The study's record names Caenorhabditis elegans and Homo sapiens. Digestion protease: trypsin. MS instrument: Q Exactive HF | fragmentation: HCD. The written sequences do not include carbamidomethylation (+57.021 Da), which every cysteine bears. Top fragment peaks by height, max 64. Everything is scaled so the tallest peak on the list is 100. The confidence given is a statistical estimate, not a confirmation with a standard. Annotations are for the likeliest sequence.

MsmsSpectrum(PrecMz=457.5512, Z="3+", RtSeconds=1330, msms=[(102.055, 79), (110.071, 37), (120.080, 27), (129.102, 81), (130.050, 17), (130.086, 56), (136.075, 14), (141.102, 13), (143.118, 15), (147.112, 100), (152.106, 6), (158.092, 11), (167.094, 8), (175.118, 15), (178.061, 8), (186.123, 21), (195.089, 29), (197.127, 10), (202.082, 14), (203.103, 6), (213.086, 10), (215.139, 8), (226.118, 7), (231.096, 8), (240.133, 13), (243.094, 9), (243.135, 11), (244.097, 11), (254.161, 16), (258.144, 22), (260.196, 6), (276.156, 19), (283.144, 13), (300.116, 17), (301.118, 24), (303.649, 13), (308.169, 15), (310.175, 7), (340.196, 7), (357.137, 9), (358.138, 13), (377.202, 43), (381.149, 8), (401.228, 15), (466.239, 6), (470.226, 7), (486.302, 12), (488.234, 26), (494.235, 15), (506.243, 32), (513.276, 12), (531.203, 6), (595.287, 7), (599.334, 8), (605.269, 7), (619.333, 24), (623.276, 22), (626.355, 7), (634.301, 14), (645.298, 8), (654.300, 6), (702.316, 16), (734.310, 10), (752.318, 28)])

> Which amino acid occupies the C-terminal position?
K, lysine.

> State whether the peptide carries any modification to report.
None.

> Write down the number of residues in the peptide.
The peptide has 12 residues.

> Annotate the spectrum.
147.112 y1 +K; 276.156 y2 +E; 377.202 y3 +T; 506.243 y4 +E; 619.333 y5 +L; 308.169 b3 +LGH; 494.235 b5 +GE; 623.276 b6 +E; 752.318 b7 +E; 129.102 y1-H2O; 130.086 y1-NH3; 258.144 y2-H2O; 488.234 y4-H2O; 605.269 b6-H2O; 734.310 b7-H2O; 143.118 a2; 466.239 a5; 167.094 internal GH-CO; 195.089 internal GH; 203.103 internal ET-CO; 213.086 internal ET-H2O; 215.139 internal EL-CO; 231.096 internal ET; 243.135 internal EL; 381.149 internal GHGE; 102.055 imm E; 110.071 imm H

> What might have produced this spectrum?
LGHGEEELETEK, probability 99%